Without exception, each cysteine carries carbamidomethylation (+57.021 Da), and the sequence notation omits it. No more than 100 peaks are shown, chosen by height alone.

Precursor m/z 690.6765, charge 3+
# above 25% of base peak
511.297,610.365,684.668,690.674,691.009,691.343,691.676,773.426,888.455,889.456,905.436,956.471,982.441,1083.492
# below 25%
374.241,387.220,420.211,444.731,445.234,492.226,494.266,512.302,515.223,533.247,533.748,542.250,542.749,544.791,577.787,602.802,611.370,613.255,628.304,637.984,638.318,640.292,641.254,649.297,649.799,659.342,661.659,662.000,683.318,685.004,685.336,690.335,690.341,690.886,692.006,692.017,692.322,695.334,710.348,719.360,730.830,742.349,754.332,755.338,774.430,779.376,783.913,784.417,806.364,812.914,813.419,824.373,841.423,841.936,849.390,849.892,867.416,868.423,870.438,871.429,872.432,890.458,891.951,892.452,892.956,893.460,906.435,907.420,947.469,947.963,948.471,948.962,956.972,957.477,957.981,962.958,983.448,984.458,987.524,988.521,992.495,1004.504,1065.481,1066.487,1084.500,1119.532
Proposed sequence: SAETDHLLDTVDYVHLNK
How sure: 99%
Elemental formula: C90H140N24O32
Precursor error: +0.5 ppm
Matched intensity: 83%
Bonds covered: 15 of 17
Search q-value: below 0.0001
Precursor neutral mass: 2069.008 Da
Residues the ladder does not order: S1-A2, N17-K18
Peak identities: [(374.24, "y3"), (387.22, "y6^2"), (444.73, "y7^2"), (445.23, "y7^2 M+1"), (494.27, "y8^2"), (511.30, "y4"), (512.30, "y4 M+1"), (515.22, "int(DYVH)"), (533.25, "b10-18^2"), (533.75, "b10-18^2 M+1"), (542.25, "b10^2"), (542.75, "b10^2 M+1"), (544.79, "y9^2"), (610.37, "y5"), (611.37, "y5 M+1"), (613.26, "a6"), (637.98, "y16^3"), (638.32, "y16^3 M+1"), (640.29, "b12-18^2"), (641.25, "b6"), (649.30, "b12^2"), (649.80, "b12^2 M+1"), (684.67, "p-18^3"), (685.00, "p-18^3 M+1"), (685.34, "p-18^3 M+2"), (690.67, "p^3"), (691.01, "p^3 M+1"), (691.34, "p^3 M+2"), (691.68, "p^3 M+3"), (730.83, "b13^2"), (754.33, "b7"), (755.34, "b7 M+1"), (773.43, "y6"), (774.43, "y6 M+1"), (783.91, "y13^2"), (784.42, "y13^2 M+1"), (841.42, "y14^2"), (867.42, "b8"), (868.42, "b8 M+1"), (870.44, "y7-18"), (871.43, "y7-17"), (872.43, "y7-17 M+1"), (888.46, "y7"), (889.46, "y7 M+1"), (890.46, "y7 M+2"), (891.95, "y15^2"), (892.45, "y15^2 M+1"), (892.96, "y15^2 M+2"), (893.46, "y15^2 M+3"), (905.44, "b16^2"), (947.47, "y16-18^2"), (947.96, "y16-18^2 M+1"), (948.47, "y16-18^2 M+2"), (956.47, "y16^2"), (956.97, "y16^2 M+1"), (957.48, "y16^2 M+2"), (957.98, "y16^2 M+3"), (982.44, "b9"), (983.45, "b9 M+1"), (984.46, "b9 M+2"), (987.52, "y8"), (988.52, "y8 M+1"), (1065.48, "b10-18"), (1066.49, "b10-18 M+1"), (1083.49, "b10"), (1084.50, "b10 M+1")]

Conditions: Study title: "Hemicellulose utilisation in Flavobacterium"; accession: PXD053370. Sample organism: Flavobacterium sp. F52. The sample: strain: DSM2064 (UW101); material: whole cells; medium: minimal A medium with xyloglucan. Protein digestion was performed with trypsin. Run on Orbitrap Fusion.